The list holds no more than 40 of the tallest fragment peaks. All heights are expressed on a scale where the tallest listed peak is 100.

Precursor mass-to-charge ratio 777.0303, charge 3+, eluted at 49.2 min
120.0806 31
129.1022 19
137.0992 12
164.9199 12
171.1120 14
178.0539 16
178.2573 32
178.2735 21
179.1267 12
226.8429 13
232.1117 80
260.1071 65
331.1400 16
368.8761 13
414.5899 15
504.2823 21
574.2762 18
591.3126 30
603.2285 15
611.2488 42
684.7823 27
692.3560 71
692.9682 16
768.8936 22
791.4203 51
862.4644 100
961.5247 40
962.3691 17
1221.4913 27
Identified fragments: 862.4644 is y9, 232.1117 is a2, 692.3560 is y7, 260.1071 is b2, 791.4203 is y8, 611.2488 is b11^2+, 961.5247 is y10, 120.0806 is immonium F, 591.3126 is y6, 684.7823 is b12^2+, 1221.4913 is b11, 504.2823 is y5, 129.1022 is y1-H2O, 574.2762 is y6-NH3, 331.1400 is b3, 171.1120 is internal VA
Assignment: C(+57.02)VASGKMDENEFVAVTSTNAAK
Posterior probability: 0.90
Mods: carbamidomethylation on C1
Molecular formula: C96H157N27O36S2
Calculated mass: 2328.0726 Da
Explained intensity: 75%
Bond coverage: 9 of 21
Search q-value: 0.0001
Protein: Dihydropyrimidinase-related protein 4 (Dpysl4, O35098)
Taxon: Mus musculus

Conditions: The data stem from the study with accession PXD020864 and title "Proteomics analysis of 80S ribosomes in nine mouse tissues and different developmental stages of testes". The specimen is from Mus musculus. Sample conditions: material: brain; time: adult; extract: 80S ribosome (monosome) proteins. The proteins underwent trypsin digestion. Acquired on Orbitrap Fusion Lumos with HCD.